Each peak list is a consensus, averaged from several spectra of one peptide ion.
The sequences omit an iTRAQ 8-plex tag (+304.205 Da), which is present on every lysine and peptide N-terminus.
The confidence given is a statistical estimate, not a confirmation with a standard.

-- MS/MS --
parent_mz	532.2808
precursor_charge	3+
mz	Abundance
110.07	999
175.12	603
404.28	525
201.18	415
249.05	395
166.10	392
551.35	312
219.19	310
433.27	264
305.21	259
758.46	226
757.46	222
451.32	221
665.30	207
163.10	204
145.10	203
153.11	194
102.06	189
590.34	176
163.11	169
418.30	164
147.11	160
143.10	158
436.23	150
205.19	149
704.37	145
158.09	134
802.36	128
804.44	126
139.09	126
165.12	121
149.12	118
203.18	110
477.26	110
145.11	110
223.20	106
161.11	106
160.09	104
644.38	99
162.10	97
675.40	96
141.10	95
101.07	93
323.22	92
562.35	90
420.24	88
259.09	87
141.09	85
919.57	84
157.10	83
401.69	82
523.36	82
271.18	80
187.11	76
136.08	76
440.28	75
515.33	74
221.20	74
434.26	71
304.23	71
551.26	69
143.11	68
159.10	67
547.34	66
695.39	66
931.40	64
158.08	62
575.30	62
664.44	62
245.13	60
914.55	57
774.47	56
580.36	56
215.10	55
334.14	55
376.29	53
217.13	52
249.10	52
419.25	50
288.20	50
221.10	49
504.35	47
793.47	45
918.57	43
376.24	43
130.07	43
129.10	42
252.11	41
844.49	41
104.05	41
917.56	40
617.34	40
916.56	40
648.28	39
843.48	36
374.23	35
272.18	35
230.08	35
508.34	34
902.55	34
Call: VFIEHNDNFR
Match probability: 0.99
Formula: C65[13C]7H107N20[15N]O20
Share of listed intensity explained: 32%
Cleavages seen: 8 of 9
Order taken from the database: N8-F9
Assigned peaks:
| m/z | ion |
|---|---|
| 102.06 | immonium E |
| 110.07 | immonium H |
| 158.09 | y(1)-NH3 |
| 175.12 | y(1) |
| 305.21 | whole tag |
| 376.29 | a(1) |
| 401.69 | y(6)++ |
| 404.28 | b(1) |
| 436.23 | y(3) |
| 523.36 | a(2) |
| 551.26 | y(4) |
| 551.35 | b(2) |
| 648.28 | y(5)-NH3 |
| 664.44 | b(3) |
| 665.30 | y(5) |
| 793.47 | b(4) |
| 802.36 | y(6) |
| 931.40 | y(7) |

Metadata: The origin of the sample is Escherichia coli. The method of fragmentation was HCD.